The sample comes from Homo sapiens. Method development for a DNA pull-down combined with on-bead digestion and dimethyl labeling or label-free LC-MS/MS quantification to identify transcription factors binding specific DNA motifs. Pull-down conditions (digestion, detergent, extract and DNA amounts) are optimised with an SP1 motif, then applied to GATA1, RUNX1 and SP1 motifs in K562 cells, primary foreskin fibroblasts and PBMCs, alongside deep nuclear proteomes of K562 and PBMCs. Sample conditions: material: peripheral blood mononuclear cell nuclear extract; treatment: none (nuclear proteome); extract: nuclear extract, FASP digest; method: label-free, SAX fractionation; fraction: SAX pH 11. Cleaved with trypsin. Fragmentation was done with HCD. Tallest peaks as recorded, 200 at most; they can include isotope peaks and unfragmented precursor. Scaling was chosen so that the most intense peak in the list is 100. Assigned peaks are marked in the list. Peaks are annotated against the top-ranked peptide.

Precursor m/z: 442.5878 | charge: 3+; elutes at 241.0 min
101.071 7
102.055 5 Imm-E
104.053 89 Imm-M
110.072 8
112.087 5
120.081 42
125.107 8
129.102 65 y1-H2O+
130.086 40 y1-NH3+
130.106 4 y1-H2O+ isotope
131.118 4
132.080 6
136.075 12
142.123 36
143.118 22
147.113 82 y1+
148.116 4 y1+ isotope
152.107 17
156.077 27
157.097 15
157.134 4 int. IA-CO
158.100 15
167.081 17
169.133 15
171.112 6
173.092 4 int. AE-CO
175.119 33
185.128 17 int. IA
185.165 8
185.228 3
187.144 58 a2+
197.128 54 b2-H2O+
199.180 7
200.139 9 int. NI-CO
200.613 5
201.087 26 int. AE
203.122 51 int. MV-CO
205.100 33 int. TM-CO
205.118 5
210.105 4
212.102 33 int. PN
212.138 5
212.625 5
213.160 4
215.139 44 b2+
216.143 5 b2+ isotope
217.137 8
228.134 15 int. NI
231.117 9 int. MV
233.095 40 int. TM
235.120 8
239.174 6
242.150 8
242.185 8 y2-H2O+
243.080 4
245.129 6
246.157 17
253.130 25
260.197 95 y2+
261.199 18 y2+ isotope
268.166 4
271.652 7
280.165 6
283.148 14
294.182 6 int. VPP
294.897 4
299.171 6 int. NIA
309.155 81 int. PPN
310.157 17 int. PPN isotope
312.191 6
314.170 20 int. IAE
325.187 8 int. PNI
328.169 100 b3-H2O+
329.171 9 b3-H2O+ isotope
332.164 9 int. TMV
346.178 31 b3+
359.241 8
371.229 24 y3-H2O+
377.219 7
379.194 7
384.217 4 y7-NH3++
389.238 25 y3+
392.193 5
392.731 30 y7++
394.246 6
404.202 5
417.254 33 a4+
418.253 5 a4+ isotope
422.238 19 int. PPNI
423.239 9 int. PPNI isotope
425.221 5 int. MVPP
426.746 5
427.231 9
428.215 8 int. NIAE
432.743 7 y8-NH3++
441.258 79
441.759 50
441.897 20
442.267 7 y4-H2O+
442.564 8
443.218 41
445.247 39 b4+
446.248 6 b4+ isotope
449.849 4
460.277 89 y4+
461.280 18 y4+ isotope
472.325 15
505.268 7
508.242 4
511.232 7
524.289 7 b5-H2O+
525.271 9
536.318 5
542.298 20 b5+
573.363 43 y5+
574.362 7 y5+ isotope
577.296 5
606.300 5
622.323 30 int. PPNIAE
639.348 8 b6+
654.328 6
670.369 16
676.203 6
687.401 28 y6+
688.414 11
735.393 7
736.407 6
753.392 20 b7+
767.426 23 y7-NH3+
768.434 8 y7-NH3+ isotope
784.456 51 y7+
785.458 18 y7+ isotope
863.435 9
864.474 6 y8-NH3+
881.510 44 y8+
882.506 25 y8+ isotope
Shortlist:
1. LTMVPPNIAELK: very high, 99%
Molecular formula: C60H104N14O17S; Error: -0.7 ppm; Backbone bonds with an ion: 10 of 11; Neutral mass: 1324.742 Da